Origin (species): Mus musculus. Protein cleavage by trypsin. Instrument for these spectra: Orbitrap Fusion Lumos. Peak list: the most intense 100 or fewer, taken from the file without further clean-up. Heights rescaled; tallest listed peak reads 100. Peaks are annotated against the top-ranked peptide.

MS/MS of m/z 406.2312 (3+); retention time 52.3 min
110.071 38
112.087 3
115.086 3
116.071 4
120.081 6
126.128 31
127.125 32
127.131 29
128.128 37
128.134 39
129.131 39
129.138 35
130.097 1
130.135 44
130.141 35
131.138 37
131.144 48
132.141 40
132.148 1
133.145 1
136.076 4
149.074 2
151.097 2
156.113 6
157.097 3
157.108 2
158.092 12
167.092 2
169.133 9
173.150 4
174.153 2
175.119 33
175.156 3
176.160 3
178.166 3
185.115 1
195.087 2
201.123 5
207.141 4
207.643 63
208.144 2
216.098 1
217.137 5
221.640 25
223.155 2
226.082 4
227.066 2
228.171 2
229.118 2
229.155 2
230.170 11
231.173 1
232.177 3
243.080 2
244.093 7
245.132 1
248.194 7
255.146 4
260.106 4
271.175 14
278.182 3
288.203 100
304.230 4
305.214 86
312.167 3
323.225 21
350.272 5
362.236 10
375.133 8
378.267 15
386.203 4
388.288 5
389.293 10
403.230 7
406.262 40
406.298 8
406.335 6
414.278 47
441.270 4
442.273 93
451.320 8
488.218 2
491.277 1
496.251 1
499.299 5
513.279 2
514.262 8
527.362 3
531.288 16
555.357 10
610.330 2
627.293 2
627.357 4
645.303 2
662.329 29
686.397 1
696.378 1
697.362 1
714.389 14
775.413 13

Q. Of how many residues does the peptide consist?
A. 7 residues long.

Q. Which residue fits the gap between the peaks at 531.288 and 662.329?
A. Gap 131.041: methionine (M), residue mass 131.040.

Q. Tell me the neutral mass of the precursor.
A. It is 1215.672 Da, since (m/z − 1.00728) × 3 gives that value.

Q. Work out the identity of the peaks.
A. y1 at 175.119, y2 at 288.203, y3 at 403.230, y4 at 531.288, y5 at 662.329, y6 at 775.413, b1 at 442.273, b1²⁺ at 221.640, b2 at 555.357, b2²⁺ at 278.182, b3 at 686.397, y1-H2O at 157.108, y1-NH3 at 158.092, y2-NH3 at 271.175, y3-NH3 at 386.203, y4-H2O at 513.279, y4-NH3 at 514.262, y5-NH3 at 645.303, a1 at 414.278, a2 at 527.362, int DL-CO at 201.123, int QD-CO at 216.098, int LM-CO at 217.137, int DL at 229.118, int QD at 244.093, int LM at 245.132, int MQ at 260.106, int MQD at 375.133, int LMQD at 488.218, imm(H) at 110.071, imm(R-NH3) at 112.087, whole tag at 305.214, tag reporter at 126.128, tag reporter at 127.125, tag reporter at 127.131, tag reporter at 128.128, tag reporter at 128.134, tag reporter at 129.131, tag reporter at 129.138, tag reporter at 130.135, tag reporter at 130.141, tag reporter at 131.138, tag reporter at 131.144, tag reporter at 132.141, tag reporter at 132.148, tag reporter at 133.145

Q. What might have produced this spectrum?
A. [+304.2071]-HLMQDLR (confidence 99%)